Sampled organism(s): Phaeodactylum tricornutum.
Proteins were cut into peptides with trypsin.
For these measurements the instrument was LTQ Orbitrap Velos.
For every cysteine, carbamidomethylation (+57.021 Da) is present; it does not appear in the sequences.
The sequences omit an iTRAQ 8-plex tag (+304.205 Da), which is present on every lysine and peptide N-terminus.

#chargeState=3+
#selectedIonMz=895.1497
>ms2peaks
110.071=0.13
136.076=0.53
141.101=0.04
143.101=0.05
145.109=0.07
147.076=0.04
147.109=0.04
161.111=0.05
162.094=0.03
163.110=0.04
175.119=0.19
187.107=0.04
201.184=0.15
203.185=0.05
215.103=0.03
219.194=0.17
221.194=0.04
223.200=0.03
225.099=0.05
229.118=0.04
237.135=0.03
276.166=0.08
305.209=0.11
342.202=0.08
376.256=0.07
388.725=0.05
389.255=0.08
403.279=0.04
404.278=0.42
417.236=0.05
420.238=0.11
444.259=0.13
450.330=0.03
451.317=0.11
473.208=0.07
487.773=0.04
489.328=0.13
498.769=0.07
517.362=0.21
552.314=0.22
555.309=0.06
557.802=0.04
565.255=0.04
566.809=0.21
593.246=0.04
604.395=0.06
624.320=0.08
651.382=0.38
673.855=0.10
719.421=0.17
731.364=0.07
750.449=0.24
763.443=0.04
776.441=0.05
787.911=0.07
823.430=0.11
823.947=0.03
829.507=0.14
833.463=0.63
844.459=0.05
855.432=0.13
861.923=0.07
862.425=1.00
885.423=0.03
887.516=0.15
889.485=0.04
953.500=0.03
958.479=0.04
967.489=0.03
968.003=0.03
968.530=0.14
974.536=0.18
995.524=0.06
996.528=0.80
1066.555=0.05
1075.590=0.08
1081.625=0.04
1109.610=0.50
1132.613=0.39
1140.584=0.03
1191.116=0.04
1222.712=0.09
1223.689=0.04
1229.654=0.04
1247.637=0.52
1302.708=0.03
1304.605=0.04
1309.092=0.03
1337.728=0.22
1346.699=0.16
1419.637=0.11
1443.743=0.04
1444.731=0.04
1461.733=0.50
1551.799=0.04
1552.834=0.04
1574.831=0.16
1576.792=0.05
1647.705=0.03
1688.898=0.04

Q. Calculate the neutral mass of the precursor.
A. Evaluating 3 × (m/z − 1.00728) gives 2682.427 Da.

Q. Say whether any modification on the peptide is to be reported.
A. No reportable modification.

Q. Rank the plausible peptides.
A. VLSDGGYLIDVDGTSHVVYLTR
Probability correct: 0.99

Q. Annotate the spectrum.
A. 175.119 (y1); 276.166 (y2); 389.255 (y3); 552.314 (y4); 651.382 (y5); 750.449 (y6); 887.516 (y7); 444.259 (y7++); 974.536 (y8); 487.773 (y8++); 1075.590 (y9); 1132.613 (y10); 566.809 (y10++); 1247.637 (y11); 624.320 (y11++); 1346.699 (y12); 673.855 (y12++); 1461.733 (y13); 731.364 (y13++); 1574.831 (y14); 787.911 (y14++); 844.459 (y15++); 1140.584 (y21++); 404.278 (b1); 517.362 (b2); 604.395 (b3); 719.421 (b4); 776.441 (b5); 833.463 (b6); 996.528 (b7); 1109.610 (b8); 1222.712 (b9); 1337.728 (b10); 1551.799 (b12); 967.489 (b16++); 1066.555 (b18++); 557.802 (y10-H2O++); 1443.743 (y13-H2O); 958.479 (b16-H2O++); 968.530 (a7); 889.485 (parent-NH3+++); 187.107 (internal DV-CO); 215.103 (internal DV); 225.099 (internal SH); 229.118 (internal ID); 237.135 (internal HV); 342.202 (internal LID); 110.071 (immonium H); 136.076 (immonium Y)

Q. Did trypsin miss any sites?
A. Zero missed sites.

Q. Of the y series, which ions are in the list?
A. y1, y2, y3, y4, y5, y6, y7, y8, y9, y10, y11, y12, y13, y14, y15 and y21.

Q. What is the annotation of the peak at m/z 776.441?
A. Ion b5 is the peak at m/z 776.441: the first 5 residues (VLSDG), charge 1+.

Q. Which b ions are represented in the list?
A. b1, b2, b3, b4, b5, b6, b7, b8, b9, b10, b12, b16 and b18.